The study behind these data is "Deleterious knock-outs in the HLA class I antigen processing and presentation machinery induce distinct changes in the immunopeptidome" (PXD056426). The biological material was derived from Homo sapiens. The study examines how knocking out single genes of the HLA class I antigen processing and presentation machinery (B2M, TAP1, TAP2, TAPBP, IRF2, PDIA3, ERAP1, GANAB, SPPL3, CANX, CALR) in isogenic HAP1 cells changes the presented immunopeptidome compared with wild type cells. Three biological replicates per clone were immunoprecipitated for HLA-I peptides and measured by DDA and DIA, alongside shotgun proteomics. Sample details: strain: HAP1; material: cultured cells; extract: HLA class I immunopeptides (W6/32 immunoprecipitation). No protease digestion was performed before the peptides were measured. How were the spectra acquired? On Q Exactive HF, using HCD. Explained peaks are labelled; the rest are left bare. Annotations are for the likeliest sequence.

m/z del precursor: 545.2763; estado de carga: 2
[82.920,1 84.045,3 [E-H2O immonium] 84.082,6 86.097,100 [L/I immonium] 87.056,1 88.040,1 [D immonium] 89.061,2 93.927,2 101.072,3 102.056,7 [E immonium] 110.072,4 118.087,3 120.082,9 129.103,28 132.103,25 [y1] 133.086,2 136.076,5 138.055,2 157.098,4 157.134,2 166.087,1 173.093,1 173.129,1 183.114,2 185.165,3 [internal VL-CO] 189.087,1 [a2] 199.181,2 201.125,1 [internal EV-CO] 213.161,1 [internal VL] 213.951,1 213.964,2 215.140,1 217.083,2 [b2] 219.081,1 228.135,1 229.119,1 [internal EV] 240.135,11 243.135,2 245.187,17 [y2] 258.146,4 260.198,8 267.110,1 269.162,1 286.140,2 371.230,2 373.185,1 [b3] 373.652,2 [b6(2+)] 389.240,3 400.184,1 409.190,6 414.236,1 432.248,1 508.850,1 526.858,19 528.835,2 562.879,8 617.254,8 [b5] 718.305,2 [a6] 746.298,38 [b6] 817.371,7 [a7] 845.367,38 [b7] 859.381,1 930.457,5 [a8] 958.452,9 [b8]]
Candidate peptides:
* SEREDEVLL (confidence 99%)
Calculated mass: 1088.5350 Da
Backbone bonds with an ion: 6 of 8
Precursor neutral mass: 1088.538 Da
Residues the ladder does not order: S1-E2, E4-D5